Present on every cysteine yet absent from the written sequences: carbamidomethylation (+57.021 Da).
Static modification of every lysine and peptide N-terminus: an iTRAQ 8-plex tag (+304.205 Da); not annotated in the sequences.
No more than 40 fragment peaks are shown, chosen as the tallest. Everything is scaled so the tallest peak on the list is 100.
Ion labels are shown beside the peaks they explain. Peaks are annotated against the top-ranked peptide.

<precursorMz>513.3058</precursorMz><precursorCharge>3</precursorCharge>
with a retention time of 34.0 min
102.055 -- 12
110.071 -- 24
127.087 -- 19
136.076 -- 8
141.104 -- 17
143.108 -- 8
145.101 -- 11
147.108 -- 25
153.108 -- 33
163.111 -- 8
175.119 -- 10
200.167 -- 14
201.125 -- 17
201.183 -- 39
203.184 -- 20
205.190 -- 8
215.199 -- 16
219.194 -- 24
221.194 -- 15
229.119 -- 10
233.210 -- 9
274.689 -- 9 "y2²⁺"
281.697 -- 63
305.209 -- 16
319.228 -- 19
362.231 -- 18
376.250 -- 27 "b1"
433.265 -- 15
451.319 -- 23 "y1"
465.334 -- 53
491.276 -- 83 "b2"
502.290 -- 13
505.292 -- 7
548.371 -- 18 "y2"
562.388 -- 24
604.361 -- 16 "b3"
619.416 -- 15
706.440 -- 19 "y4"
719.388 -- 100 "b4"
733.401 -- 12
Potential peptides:
1) ADLDISAPK [0.99]
Mods: only the fixed ones
Monoisotopic mass: 1536.8973 Da

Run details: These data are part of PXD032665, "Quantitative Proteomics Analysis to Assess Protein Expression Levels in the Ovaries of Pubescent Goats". Organism(s): Capra hircus. Sample conditions: strain: Anhui white goat; material: ovary; itraq mix: prepubertal and pubertal ovaries. The peptides result from digestion with trypsin. Mass spectrometer used: Q Exactive HF.